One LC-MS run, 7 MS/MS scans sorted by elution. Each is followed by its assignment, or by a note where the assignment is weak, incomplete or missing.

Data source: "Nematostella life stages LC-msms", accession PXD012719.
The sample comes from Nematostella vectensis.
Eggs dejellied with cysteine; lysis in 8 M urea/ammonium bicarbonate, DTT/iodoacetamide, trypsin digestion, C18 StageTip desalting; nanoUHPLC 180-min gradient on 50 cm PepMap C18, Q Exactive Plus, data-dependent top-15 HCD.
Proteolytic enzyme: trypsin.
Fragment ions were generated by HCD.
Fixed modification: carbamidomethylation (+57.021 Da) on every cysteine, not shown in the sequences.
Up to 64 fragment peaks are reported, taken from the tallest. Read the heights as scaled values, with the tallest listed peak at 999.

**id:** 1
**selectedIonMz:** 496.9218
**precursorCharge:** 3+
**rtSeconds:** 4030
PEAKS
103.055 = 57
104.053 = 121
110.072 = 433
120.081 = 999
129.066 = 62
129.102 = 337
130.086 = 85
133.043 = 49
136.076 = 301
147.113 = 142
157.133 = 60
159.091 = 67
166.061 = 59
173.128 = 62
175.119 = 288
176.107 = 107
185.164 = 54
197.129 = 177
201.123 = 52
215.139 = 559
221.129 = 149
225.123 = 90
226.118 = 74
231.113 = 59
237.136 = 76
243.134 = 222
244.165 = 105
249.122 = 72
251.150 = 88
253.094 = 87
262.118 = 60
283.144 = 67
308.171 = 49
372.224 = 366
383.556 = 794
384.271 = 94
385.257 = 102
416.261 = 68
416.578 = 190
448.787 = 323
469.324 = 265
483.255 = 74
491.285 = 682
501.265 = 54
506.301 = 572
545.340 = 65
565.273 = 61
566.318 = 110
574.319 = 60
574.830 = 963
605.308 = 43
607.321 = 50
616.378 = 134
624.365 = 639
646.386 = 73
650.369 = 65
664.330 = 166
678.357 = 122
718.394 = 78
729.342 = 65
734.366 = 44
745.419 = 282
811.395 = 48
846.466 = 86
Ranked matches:
  IHGIEGAFYEPGAK (prob. 0.98)
Elemental formula: C69H101N17O20; Cleavage: one end was not made by the enzyme; Order not fixed by the main ion series: I1-H2, I4-G6, P11-A13
Fragment ions: immonium F = 120.081 | immonium H = 110.072 | y4 = 372.224 | y1-H2O = 129.102 | immonium Y = 136.076 | y6 = 664.330 | y1 = 147.113 | b7 = 678.357 | b2 = 251.150 | y1-NH3 = 130.086 | int. PGA = 226.118 | y5-H2O = 483.255 | y5 = 501.265 | y2-NH3 = 201.123 | b6 = 607.321 | b3 = 308.171 | y7 = 811.395

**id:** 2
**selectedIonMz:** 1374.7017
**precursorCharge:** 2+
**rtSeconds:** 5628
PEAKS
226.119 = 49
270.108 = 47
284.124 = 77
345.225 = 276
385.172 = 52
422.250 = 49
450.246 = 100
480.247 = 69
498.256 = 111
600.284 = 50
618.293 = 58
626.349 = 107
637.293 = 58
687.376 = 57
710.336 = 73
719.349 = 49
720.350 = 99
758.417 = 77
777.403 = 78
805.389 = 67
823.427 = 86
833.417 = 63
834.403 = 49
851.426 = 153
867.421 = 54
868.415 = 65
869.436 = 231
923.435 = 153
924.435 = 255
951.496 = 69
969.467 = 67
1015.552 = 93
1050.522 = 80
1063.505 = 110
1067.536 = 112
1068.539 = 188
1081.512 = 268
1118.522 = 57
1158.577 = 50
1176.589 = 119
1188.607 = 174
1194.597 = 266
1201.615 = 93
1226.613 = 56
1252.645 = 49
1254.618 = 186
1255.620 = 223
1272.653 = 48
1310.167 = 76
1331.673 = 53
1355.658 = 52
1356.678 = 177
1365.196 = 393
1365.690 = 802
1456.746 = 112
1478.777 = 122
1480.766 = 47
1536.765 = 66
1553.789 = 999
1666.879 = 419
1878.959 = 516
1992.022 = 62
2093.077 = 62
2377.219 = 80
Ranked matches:
  ENKPGETLPDLPPSAGEASVANLDAVR picked at isotope +1 (prob. 0.99)
Elemental formula: C117H191N33O43; Order not fixed by the main ion series: E1-N2, P4-E6, P9-D10, P13-S14, G16-E17, A18-V20, N22-D24, A25-R27
Fragment ions: y16 = 1553.789 | precursor-NH3++ = 1365.690 | y19 = 1878.959 | y17 = 1666.879 | precursor-H2O++ = 1365.196 | y3 = 345.225 | b10 = 1081.512 | b11 = 1194.597 | b8 = 869.436 | y13-NH3 = 1255.620 | y24++ = 1188.607 | b8-H2O = 851.426 | b11-H2O = 1176.589 | y15 = 1456.746 | int. PGETL = 498.256 | b10-H2O = 1063.505 | y15-NH3++ = 720.350 | y12 = 1201.615 | y10 = 1015.552 | y16++ = 777.403 | int. PGE = 284.124 | y7 = 758.417 | y16-NH3 = 1536.765 | y20 = 1992.022 | y21 = 2093.077 | b6-H2O = 637.293 | y6 = 687.376 | int. PGET = 385.172 | y25++ = 1252.645 | y13 = 1272.653

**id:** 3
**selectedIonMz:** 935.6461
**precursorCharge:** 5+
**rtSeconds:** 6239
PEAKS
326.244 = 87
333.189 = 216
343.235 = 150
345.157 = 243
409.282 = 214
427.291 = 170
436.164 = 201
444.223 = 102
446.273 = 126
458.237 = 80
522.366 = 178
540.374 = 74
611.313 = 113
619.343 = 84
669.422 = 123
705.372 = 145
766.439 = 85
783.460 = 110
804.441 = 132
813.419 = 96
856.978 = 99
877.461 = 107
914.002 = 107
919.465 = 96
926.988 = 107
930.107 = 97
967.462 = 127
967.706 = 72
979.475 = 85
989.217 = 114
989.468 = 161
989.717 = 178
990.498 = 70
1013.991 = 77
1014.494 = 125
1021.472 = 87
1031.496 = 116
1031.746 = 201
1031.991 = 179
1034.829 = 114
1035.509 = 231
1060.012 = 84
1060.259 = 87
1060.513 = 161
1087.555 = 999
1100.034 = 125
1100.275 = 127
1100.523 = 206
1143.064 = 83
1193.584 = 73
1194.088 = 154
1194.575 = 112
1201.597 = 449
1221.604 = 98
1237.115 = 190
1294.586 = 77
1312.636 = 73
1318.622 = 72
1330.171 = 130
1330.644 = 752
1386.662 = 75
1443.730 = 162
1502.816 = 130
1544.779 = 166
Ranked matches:
  FQCIAVSGPTHDQQPAFQWSTSEWEKPLGHPDKFDFEPVK picked at isotope +3 (prob. 0.55)
  FQCIAVSGPTHDQQ[Deamidated]PAFQWSTSEWEKPLGHPDKFDFEPVK picked at isotope +2 (prob. 0.10)
  FQCIAVSGPTHDQ[Deamidated]QPAFQWSTSEWEKPLGHPDKFDFEPVK picked at isotope +2 (prob. 0.10)
  FQCIAVSGPTHDQQPAFQ[Deamidated]WSTSEWEKPLGHPDKFDFEPVK picked at isotope +2 (prob. 0.10)
A deamidated peptide is hard to tell from a heavier isotope of the unmodified one.
Fragment ions for the first candidate: b3 = 436.164 | y21++ = 1237.115 | y20++ M+1 = 1194.088 | y3 = 343.235 | y22++ = 1330.171 | y26+++ = 1034.829 | y10++ = 611.313 | y15++ = 877.461 | y10 = 1221.604 | y14++ = 813.419 | y5 = 619.343 | y19++ = 1143.064 | y20++ = 1193.584

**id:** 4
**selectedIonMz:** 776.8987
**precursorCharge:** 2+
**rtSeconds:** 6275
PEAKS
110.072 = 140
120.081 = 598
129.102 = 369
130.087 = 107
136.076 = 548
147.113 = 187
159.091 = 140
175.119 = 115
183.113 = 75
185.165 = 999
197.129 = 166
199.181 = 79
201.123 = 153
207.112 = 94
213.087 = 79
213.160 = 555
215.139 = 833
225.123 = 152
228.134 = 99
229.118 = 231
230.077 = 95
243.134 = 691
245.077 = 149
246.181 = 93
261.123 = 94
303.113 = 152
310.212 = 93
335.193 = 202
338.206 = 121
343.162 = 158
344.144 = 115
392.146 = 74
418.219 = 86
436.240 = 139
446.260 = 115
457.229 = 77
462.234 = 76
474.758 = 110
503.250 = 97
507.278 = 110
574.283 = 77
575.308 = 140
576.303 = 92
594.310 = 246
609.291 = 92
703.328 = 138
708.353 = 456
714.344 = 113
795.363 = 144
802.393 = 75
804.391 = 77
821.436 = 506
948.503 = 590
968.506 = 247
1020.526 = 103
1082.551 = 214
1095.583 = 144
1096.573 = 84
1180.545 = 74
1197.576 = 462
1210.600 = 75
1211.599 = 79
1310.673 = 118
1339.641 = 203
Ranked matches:
  LVEDFPYIEAEVK picked at isotope +1 (prob. 0.99)
Elemental formula: C73H110N14O23; Order not fixed by the main ion series: L1-V2, P6-I8, A10-E11
Fragment ions: a2 = 185.165 | immonium F = 120.081 | y8 = 948.503 | b2 = 213.160 | immonium Y = 136.076 | y1-H2O = 129.102 | y11 = 1339.641 | y1 = 147.113 | y5 = 575.308 | int. PYIEAE = 703.328 | y4 = 446.260 | int. VED = 344.144 | y8++ = 474.758 | y1-NH3 = 130.087 | int. PYIE = 503.250 | y2 = 246.181 | y10 M+1 = 1211.599 | int. PYIEA = 574.283 | b4 = 457.229 | y10 = 1210.600 | int. EDF = 392.146

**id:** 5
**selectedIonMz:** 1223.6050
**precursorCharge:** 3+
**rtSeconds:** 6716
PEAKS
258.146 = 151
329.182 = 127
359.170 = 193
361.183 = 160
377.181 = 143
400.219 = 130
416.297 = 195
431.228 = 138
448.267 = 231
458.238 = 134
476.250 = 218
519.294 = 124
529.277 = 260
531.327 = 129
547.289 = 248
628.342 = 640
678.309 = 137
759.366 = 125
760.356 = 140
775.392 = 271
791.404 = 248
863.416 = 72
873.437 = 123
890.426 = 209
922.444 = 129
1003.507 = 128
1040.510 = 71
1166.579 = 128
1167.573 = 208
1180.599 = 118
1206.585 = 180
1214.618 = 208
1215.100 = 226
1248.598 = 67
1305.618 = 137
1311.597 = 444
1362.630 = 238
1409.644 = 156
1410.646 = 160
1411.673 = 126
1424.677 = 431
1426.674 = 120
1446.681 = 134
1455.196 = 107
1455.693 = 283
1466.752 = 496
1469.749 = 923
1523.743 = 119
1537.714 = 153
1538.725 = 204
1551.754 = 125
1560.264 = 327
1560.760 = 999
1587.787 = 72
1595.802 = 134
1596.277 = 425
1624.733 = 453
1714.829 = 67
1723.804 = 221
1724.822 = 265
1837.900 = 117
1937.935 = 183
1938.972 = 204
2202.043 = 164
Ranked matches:
  AFTGVAPISVNNGGEN[Deamidated]SITIVSGANEYLDEDDIKR picked at isotope +2 (prob. 0.65)
  AFTGVAPISVNN[Deamidated]GGENSITIVSGANEYLDEDDIKR picked at isotope +2 (prob. 0.20)
  AFTGVAPISVN[Deamidated]NGGENSITIVSGANEYLDEDDIKR picked at isotope +2 (prob. 0.05)
Fragment ions for the first candidate: y29++ = 1560.760 | y5-H2O = 628.342 | y14 = 1624.733 | y30++ = 1596.277 | y27++ = 1455.693 | y6 = 775.392 | y33++ = 1724.822 | b6-H2O = 529.277 | b6 = 547.289 | y25++ = 1362.630 | y15 = 1723.804 | b5 = 476.250 | y7 = 890.426 | y9 M+1 = 1167.573 | y13 M+1 = 1538.725 | y3 = 416.297 | b4-H2O = 359.170 | y17 = 1937.935 | y11 M+1 = 1410.646 | y11 = 1409.644 | y13 = 1537.714 | int. TGV = 258.146 | b4 = 377.181 | y13-H2O++ = 760.356 | y24++ = 1305.618 | y27-H2O++ = 1446.681 | b5-H2O = 458.238 | y4 = 531.327 | y8 = 1003.507 | y9 = 1166.579 | int. TGVA = 329.182 | y29-H2O++ = 1551.754 | a6 = 519.294 | y30-NH3++ = 1587.787 | y23++ = 1248.598

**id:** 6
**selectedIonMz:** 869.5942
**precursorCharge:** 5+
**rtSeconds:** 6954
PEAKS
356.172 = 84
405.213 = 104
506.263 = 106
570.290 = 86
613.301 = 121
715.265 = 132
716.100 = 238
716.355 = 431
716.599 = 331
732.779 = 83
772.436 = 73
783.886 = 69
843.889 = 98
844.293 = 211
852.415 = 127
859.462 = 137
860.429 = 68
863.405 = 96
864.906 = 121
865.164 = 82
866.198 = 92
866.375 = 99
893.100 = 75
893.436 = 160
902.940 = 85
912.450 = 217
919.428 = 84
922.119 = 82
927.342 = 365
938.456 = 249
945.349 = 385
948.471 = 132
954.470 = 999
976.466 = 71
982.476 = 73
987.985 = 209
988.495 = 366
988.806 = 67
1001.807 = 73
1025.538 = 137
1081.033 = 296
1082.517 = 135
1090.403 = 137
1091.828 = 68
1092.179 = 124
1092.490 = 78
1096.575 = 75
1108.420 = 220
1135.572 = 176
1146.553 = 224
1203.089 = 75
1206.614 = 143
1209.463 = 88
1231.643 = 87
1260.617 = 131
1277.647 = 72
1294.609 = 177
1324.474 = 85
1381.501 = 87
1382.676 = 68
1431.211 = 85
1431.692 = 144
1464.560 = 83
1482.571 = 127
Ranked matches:
  AHFDEDETYTDGTPSGTNLMWVATHEFGHALGLEHSDVR picked at isotope +1 (prob. 0.85)
  AHFDEDETYTDGTPSGTN[Deamidated]LMWVATHEFGHALGLEHSDVR (prob. 0.10)
A deamidated peptide is hard to tell from a heavier isotope of the unmodified one.
Elemental formula: C189H272N52O65S; Order not fixed by the main ion series: A1-F3, D4-D6, E7-T8, G16-N18, E26-H29, G32-E34, H35-R39
Fragment ions for the first candidate: y26+++ = 954.470 | b8 = 945.349 | y18++ M+1 = 988.495 | b8-H2O = 927.342 | y19++ = 1081.033 | y17++ = 938.456 | y20++ = 1146.553 | b9 = 1108.420 | y8 = 912.450 | y18++ = 987.985 | y24+++ M+1 = 893.436 | y9 = 1025.538 | b9-H2O = 1090.403 | b6 = 715.265 | y15++ = 852.415 | b13 = 1482.571 | y5 = 613.301 | y15-NH3++ = 843.889 | b10 = 1209.463 | b12 = 1381.501 | int. PSGTNL = 570.290 | y26++ = 1431.211 | y16++ = 902.940 | b11 = 1324.474 | b3 = 356.172 | b13-H2O = 1464.560 | b13-H2O++ = 732.779 | y25+++ = 922.119 | y10 = 1096.575 | y21++ = 1203.089 | y24+++ = 893.100 | y14++ = 783.886 | y25++ = 1382.676

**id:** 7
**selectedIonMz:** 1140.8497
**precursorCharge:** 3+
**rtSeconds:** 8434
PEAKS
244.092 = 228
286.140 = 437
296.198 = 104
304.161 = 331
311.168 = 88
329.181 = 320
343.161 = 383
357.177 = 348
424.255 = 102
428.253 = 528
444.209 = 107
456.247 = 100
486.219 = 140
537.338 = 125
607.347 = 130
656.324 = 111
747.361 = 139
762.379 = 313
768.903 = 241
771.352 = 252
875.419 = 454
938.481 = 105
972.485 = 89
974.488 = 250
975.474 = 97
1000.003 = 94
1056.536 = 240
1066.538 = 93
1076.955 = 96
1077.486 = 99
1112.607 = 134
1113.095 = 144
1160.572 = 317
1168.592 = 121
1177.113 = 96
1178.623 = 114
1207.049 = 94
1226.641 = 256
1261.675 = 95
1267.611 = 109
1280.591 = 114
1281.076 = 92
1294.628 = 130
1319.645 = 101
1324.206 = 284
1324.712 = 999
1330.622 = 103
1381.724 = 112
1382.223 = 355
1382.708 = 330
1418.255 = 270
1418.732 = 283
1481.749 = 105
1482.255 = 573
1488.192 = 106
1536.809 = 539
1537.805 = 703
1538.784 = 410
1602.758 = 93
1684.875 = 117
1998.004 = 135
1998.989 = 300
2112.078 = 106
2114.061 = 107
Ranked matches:
  SQLDSNDVFLFDTGCHCYVWVGAGASIDER picked at isotope +2 (prob. 0.85)
Elemental formula: C148H216N40O50S2; Order not fixed by the main ion series: S1-L3, S5-F11, D12-V19, G22-A23, G24-D28, E29-R30
Fragment ions: y9 = 875.419 | y2 = 304.161 | b3 = 329.181 | y11 = 1160.572 | y10 = 974.488 | y7 = 747.361 | b4 = 444.209 | y19++ = 1076.955 | b3-H2O = 311.168